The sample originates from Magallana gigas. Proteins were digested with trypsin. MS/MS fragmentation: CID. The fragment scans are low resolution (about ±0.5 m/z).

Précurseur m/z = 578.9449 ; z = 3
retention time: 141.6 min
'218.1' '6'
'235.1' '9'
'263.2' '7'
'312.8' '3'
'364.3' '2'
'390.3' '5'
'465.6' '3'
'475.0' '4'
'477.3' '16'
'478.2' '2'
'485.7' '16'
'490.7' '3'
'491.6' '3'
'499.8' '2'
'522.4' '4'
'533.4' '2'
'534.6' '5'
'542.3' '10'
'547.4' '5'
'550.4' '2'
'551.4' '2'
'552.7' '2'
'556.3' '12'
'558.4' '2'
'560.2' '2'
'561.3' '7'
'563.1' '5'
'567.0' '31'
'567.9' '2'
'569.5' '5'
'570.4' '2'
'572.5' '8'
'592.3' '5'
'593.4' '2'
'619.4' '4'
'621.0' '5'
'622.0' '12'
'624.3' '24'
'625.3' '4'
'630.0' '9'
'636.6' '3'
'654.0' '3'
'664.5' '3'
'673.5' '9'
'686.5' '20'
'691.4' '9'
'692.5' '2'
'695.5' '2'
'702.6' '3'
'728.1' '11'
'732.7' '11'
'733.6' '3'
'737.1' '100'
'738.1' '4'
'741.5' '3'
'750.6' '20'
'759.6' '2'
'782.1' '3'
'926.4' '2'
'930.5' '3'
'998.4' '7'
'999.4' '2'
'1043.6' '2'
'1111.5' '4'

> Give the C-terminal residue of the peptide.
K, lysine.

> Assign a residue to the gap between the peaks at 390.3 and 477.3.
A gap of 87.0 fits serine (S), residue mass 87.0.

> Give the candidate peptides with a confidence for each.
DFTEVYDKLFSGDAK
Confidence: firm
Could also be: -

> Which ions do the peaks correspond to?
m/z 218.1: y(2)
m/z 235.1: a(2)
m/z 263.2: b(2)
m/z 364.3: b(3)
m/z 390.3: y(4)
m/z 477.3: y(5)
m/z 478.2: y(5) M+1
m/z 499.8: b(8)(2+)
m/z 556.3: b(9)(2+)
m/z 572.5: y(10)(2+)
m/z 592.3: b(5)
m/z 593.4: b(5) M+1
m/z 622.0: y(11)(2+)
m/z 624.3: y(6)
m/z 625.3: y(6) M+1
m/z 630.0: b(10)(2+)
m/z 673.5: b(11)(2+)
m/z 686.5: y(12)(2+)
m/z 728.1: y(13)-H2O(2+)
m/z 737.1: y(13)(2+)
m/z 750.6: b(13)-H2O(2+)
m/z 759.6: b(13)(2+)
m/z 998.4: b(8)
m/z 999.4: b(8) M+1
m/z 1111.5: b(9)

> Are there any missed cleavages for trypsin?
1 missed: after K8.

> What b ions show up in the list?
b2, b3, b5, b8, b9, b10, b11 and b13.

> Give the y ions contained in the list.
y2, y4, y5, y6, y10, y11, y12 and y13.

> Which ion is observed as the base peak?
Identity of m/z 737.1: y(13)(2+) - the last 13 residues (TEVYDKLFSGDAK), charge 2+.